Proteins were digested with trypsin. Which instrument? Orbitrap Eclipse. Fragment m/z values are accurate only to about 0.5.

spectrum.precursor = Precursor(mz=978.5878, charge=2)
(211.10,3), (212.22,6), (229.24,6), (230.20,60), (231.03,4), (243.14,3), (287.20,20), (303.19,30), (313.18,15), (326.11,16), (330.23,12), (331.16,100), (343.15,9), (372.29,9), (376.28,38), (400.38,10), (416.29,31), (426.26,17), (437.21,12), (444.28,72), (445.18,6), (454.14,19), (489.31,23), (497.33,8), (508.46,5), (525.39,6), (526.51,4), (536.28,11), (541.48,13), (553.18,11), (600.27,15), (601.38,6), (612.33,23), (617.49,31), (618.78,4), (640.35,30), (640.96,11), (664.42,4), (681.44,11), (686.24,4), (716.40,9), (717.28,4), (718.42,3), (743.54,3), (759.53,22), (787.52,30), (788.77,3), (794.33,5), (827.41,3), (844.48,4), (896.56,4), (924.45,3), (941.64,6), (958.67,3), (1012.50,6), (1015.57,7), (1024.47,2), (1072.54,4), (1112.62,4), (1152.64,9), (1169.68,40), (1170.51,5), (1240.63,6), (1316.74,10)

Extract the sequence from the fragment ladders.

A precursor at m/z 978.5878 with charge 2+ means a neutral mass of 1955.161 Da.

The y ladder begins at 19.018 (water plus a proton) and is read from the C-terminus:
y1 376.28: +357.26 = K(+229.16)
y2 489.31: +113.03 = L/I
y3 617.49: +128.18 = Q
y4 716.40: +98.91 = V
y5 844.48: +128.08 = Q
y6 958.67: +114.19 = N
y7 1015.57: +56.90 = G
y8 1072.54: +56.97 = G
y9 1169.68: +97.14 = P
y10 1316.74: +147.06 = F
Taking the last y ion from MH+ leaves 639.43 = an open gap

We read the b series from the N-terminus, starting from a proton (1.007):
b1 331.16: +330.15 = T with the terminal +229.16
b2 444.28: +113.12 = L/I
b3 541.48: +97.20 = P
b4 640.35: +98.87 = V
b5 787.52: +147.17 = F
b(n) 1112.62: +325.10 = an open gap
b(n) 1240.63: +128.01 = Q

It matches (+229.16)-TLPVFPGGNQVQIK(+229.16), which is 1955.161 Da by calculation. Note that the steps do not separate L from I.

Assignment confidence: 99%
What each peak is: a1 at 303.19, b1 at 331.16, y1 at 376.28, a2 at 416.29, b2-18 at 426.26, b2 at 444.28, b2 M+1 at 445.18, y2 at 489.31, y7^2 at 508.46, b3 at 541.48, a4 at 612.33, y3 at 617.49, b4 at 640.35, y4 at 716.40, y4 M+1 at 717.28, a5 at 759.53, b5 at 787.52, y5 at 844.48, y6 at 958.67, y7 at 1015.57, y8 at 1072.54, b9 at 1112.62, y9-17 at 1152.64, y9 at 1169.68, y9 M+1 at 1170.51, b10 at 1240.63, y10 at 1316.74